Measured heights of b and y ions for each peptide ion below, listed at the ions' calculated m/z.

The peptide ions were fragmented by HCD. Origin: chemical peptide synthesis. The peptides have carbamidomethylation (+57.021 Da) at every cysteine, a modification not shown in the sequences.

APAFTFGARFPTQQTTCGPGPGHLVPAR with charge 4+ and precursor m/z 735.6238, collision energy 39
> 169.097 100 = b2
> 172.108 2 = y3^2
> 175.119 29 = y1
> 240.134 34 = b3
> 246.156 3 = y2
> 343.209 75 = y3
> 346.714 13 = y6^2
> 375.224 4 = y7^2
> 387.203 4 = b4
> 423.751 13 = y8^2
> 442.277 30 = y4
> 452.262 10 = y9^2
> 488.250 1 = b5
> 500.788 18 = y10^2
> 529.299 11 = y11^2
> 555.361 26 = y5
> 609.314 5 = y12^2
> 659.838 2 = y13^2
> 692.420 10 = y6
> 710.362 1 = y14^2
> 749.442 8 = y7
> 846.494 18 = y8
> 903.516 12 = y9
> 919.478 2 = b9
> 1000.569 14 = y10
> 1057.590 16 = y11
> 1153.085 2 = y22^2
> 1217.621 11 = y12
> 1226.619 2 = y23^2
> 1277.143 1 = y24^2
> 1318.668 6 = y13
> 1419.716 4 = y14
> 1547.775 1 = y15

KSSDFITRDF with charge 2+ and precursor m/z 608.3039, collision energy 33
> 166.086 2 = y1
> 216.134 12 = b2
> 281.113 2 = y2
> 303.166 3 = b3
> 418.193 13 = b4
> 468.251 4 = b8^2
> 525.764 12 = b9^2
> 538.262 24 = y4
> 565.262 4 = b5
> 651.346 26 = y5
> 678.346 3 = b6
> 779.393 2 = b7
> 798.414 58 = y6
> 913.441 19 = y7
> 1000.473 63 = y8
> 1087.505 100 = y9

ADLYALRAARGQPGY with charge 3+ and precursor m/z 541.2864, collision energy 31
> 182.081 42 = y1
> 187.071 29 = b2
> 239.103 3 = y2
> 300.155 12 = b3
> 336.155 26 = y3
> 402.224 1 = b7^2
> 463.219 2 = b4
> 488.260 4 = y9^2
> 544.802 10 = y10^2
> 551.312 15 = b10^2
> 579.823 2 = b11^2
> 580.320 59 = y11^2
> 643.852 28 = b12^2
> 661.852 100 = y12^2
> 718.394 79 = y13^2
> 720.889 29 = b14^2
> 748.374 1 = y7
> 775.907 30 = y14^2
> 819.411 3 = y8

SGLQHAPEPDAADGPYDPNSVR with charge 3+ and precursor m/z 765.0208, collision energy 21
> 175.119 10 = y1
> 258.145 2 = b3
> 274.187 5 = y2
> 286.661 8 = y5^2
> 344.175 1 = y6^2
> 361.219 5 = y3
> 386.203 1 = b4
> 410.701 2 = b8^2
> 459.227 3 = b9^2
> 474.233 100 = y8^2
> 502.743 73 = y9^2
> 516.741 17 = b10^2
> 523.262 4 = b5
> 552.259 67 = b11^2
> 560.257 24 = y10^2
> 572.315 76 = y5
> 587.778 66 = b12^2
> 594.299 20 = b6
> 595.775 11 = y11^2
> 631.294 8 = y12^2
> 645.291 54 = b13^2
> 673.802 64 = b14^2
> 687.342 33 = y6
> 691.352 2 = b7
> 722.329 5 = b15^2
> 737.334 33 = y14^2
> 803.860 11 = b16^2
> 820.395 57 = b8
> 850.405 19 = y7
> 861.374 23 = b17^2
> 885.900 1 = y17^2
> 947.458 70 = y8
> 1004.480 55 = y9
> 1010.438 3 = b20^2
> 1018.459 1 = y19^2
> 1032.474 11 = b10
> 1059.972 3 = b21^2
> 1103.512 18 = b11
> 1119.506 46 = y10
> 1174.549 23 = b12
> 1190.544 11 = y11
> 1261.581 2 = y12
> 1289.576 27 = b13
> 1346.597 28 = b14
> 1376.608 1 = y13
> 1473.661 1 = y14
> 1721.740 1 = b17

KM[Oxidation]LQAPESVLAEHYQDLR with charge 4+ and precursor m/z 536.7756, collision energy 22
> 175.119 1 = y1
> 195.114 1 = b3^2
> 259.144 10 = b4^2
> 266.148 1 = y4^2
> 276.138 1 = b2
> 288.203 15 = y2
> 294.662 8 = b5^2
> 343.189 5 = b6^2
> 347.680 1 = y5^2
> 382.196 3 = y9^3
> 389.222 2 = b3
> 403.230 1 = y3
> 407.710 5 = b7^2
> 415.219 2 = y10^3
> 416.209 2 = y6^2
> 444.230 3 = y11^3
> 451.226 5 = b8^2
> 480.730 3 = y7^2
> 500.760 4 = b9^2
> 516.249 19 = y8^2
> 517.280 14 = b4
> 519.595 100 = y13^3
> 531.289 2 = y4
> 543.274 6 = y14^3
> 557.302 2 = b10^2
> 572.791 47 = y9^2
> 588.317 47 = b5
> 592.821 1 = b11^2
> 622.325 12 = y10^2
> 623.655 1 = y16^3
> 657.328 1 = b17^3
> 657.342 1 = b12^2
> 665.841 37 = y11^2
> 672.667 1 = y17^3
> 685.370 1 = b6
> 694.352 1 = y5
> 725.872 1 = b13^2
> 730.362 12 = y12^2
> 778.889 22 = y13^2
> 814.407 5 = y14^2
> 814.413 5 = b7
> 831.411 1 = y6
> 901.445 3 = b8
> 960.453 1 = y7
> 1000.513 1 = b9
> 1031.490 1 = y8
> 1144.575 1 = y9

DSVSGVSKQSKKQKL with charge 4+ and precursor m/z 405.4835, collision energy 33
> 132.102 9 = y1
> 203.066 21 = b2
> 258.679 2 = y4^2
> 260.197 14 = y2
> 358.893 5 = y9^3
> 366.242 2 = y6^2
> 388.255 3 = y3
> 391.915 8 = y10^3
> 410.922 25 = y11^3
> 430.272 3 = y7^2
> 439.933 94 = y12^3
> 472.956 9 = y13^3
> 494.319 8 = y8^2
> 501.967 1 = y14^3
> 516.350 8 = y4
> 537.835 65 = y9^2
> 587.369 15 = y10^2
> 615.880 49 = y11^2
> 644.445 2 = y5
> 659.396 100 = y12^2
> 731.477 6 = y6
> 859.536 5 = y7
> 1074.663 2 = y9

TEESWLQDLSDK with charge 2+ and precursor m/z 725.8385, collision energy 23
> 147.113 17 = y1
> 231.098 100 = b2
> 262.140 10 = y2
> 349.172 30 = y3
> 360.140 42 = b3
> 447.172 23 = b4
> 462.256 11 = y4
> 577.283 34 = y5
> 610.793 22 = y10^2
> 705.341 68 = y6
> 746.336 13 = b6
> 818.425 77 = y7
> 1004.505 51 = y8
> 1091.537 55 = y9
> 1220.579 79 = y10

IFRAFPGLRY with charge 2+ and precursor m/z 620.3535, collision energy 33
> 182.081 100 = y1
> 261.160 14 = b2
> 338.182 4 = y2
> 395.224 3 = b7^2
> 417.261 24 = b3
> 451.266 4 = y3
> 488.298 4 = b4
> 490.277 11 = y8^2
> 508.288 3 = y4
> 529.817 55 = b9^2
> 563.811 8 = y9^2
> 605.341 50 = y5
> 635.366 38 = b5
> 732.419 2 = b6
> 752.409 23 = y6
> 789.441 30 = b7
> 823.446 55 = y7
> 902.525 45 = b8

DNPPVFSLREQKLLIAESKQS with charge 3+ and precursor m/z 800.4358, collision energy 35
> 106.050 5 = y1
> 230.077 100 = b2
> 234.108 30 = y2
> 327.130 7 = b3
> 362.203 17 = y3
> 424.183 4 = b4
> 449.235 20 = y4
> 578.278 8 = y5
> 649.315 21 = y6
> 762.399 14 = y7
> 762.912 2 = b13^2
> 865.494 6 = y15^2
> 875.483 7 = y8
> 911.515 2 = b16^2
> 939.028 9 = y16^2
> 988.562 10 = y17^2
> 988.567 10 = y9
> 1019.552 2 = b18^2
> 1037.089 27 = y18^2
> 1085.615 16 = y19^2
> 1116.662 2 = y10